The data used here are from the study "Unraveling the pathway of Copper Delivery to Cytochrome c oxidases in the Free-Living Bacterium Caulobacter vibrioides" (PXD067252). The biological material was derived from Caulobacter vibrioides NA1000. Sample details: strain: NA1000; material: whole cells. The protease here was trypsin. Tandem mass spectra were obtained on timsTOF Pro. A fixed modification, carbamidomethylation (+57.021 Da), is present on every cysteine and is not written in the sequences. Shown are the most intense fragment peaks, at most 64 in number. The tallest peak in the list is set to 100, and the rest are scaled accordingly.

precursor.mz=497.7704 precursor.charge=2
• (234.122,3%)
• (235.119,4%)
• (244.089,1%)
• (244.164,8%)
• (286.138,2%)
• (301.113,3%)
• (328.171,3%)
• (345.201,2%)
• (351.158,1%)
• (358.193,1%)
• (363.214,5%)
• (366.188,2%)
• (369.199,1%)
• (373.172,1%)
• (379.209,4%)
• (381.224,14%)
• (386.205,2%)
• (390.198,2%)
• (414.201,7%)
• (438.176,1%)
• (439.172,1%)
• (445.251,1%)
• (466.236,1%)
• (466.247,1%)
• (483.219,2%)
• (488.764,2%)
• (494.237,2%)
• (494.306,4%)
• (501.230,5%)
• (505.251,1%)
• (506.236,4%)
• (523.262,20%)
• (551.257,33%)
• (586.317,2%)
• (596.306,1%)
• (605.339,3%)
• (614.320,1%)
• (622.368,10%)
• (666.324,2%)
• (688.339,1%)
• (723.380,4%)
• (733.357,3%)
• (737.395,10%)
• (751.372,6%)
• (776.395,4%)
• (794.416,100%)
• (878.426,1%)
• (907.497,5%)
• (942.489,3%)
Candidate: SLGDQIHPK
How sure: almost certain, 99%
Other candidates: none found
PTMs: none | Monoisotopic mass: 993.5243 Da | Precursor mass error: +1.9 ppm | Intensity explained: 70% | Protein match: Acyl-CoA thioesterase 2 (CCNA_03764, A0A0H3CDZ4) | Protein positions: 137-145 | Species: Caulobacter vibrioides | Observed mass: 993.526 Da | Order not fixed by the main ion series: P8-K9
Annotated peaks:
244.164	y2 +PK
381.224	y3 +H
494.306	y4 +I
622.368	y5 +Q
737.395	y6 +D
369.199	y6²⁺
794.416	y7 +G
907.497	y8 +L
373.172	b4
501.230	b5 +Q
614.320	b6 +I
751.372	b7 +H
363.214	y3-H2O
605.339	y5-NH3
776.395	y7-H2O
445.251	y8-H2O²⁺
483.219	b5-H2O
596.306	b6-H2O
733.357	b7-H2O
586.317	a6
723.380	a7
488.764	p-H2O²⁺
235.119	internal HP
286.138	internal LGD
301.113	internal GDQ
379.209	internal QIH
414.201	internal LGDQ
494.237	internal DQIH